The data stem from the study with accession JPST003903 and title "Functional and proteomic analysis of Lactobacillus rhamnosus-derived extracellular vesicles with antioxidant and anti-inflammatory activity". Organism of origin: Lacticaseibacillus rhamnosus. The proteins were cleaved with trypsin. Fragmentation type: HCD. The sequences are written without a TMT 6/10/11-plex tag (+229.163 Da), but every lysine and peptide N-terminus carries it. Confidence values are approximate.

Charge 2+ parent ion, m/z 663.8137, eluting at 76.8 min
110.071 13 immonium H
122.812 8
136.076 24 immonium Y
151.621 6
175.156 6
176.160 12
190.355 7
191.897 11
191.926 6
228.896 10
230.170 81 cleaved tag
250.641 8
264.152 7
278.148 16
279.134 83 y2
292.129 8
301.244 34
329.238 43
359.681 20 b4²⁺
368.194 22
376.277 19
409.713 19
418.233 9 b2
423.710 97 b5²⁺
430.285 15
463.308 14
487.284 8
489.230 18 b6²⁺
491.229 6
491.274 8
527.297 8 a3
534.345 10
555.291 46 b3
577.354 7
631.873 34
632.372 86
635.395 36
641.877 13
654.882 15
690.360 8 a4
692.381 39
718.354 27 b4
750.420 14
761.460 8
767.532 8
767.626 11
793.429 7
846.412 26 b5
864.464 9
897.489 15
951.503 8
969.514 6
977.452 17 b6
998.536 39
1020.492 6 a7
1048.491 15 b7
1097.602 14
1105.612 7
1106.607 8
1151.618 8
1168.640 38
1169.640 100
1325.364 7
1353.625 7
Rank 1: GMHYQMAPY
Est. probability: 0.98
Modifications: only the fixed ones
Formula: C57[13C]4H88N13[15N]O15S2
Mass error: +2.2 ppm
Intensity explained: 37%
Cleavages seen: 6 of 8
Order taken from the database: G1-M2, P8-Y9